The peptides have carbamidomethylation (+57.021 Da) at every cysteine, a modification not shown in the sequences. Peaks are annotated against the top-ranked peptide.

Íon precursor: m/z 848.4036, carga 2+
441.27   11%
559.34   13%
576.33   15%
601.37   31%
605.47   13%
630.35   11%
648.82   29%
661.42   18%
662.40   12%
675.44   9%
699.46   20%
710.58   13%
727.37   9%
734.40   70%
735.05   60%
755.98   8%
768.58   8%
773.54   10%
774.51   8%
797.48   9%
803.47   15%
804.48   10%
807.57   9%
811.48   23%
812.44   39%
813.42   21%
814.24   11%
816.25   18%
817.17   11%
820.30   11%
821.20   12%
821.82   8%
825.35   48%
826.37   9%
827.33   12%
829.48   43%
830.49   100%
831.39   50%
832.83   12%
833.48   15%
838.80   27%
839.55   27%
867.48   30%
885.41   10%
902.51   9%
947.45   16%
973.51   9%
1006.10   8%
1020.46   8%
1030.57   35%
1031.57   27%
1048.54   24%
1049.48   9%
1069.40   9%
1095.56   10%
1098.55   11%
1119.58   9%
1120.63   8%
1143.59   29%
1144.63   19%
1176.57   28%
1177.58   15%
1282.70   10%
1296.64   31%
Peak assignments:
* 576.33 = y5
* 675.44 = y6
* 833.48 = y8
* 947.45 = y9
* 1048.54 = y10
* 1119.58 = y11
* 1176.57 = y12
* 727.37 = y15 2+
* 630.35 = b7-H2O
* 559.34 = b6-H2O or y5-NH3
* 839.55 = parent-H2O 2+
* 1049.48 = y10 isotope
* 1177.58 = y12 isotope
First choice: ELGGYGATNSAVDGWAK (almost certain)
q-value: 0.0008
From protein: ARID domain-containing protein (CHLRE_01g048850v5, A0A2K3E7W3)
Protein's organism: Chlamydomonas reinhardtii
Precursor neutral mass: 1694.793 Da
Stretches of unproven order: E1-L2, G3-Y5, S10-A11, D13-K17

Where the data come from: The sample is from Chlamydomonas reinhardtii. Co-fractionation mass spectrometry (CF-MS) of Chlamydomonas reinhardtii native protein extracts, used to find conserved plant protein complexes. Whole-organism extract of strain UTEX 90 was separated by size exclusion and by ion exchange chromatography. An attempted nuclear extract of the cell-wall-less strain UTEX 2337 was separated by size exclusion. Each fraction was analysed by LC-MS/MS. Recorded for this sample: run type: fraction series; material: whole cells; fraction: 50. The protease here was trypsin. Dissociation method: CID. Fragment m/z values are accurate only to about 0.5.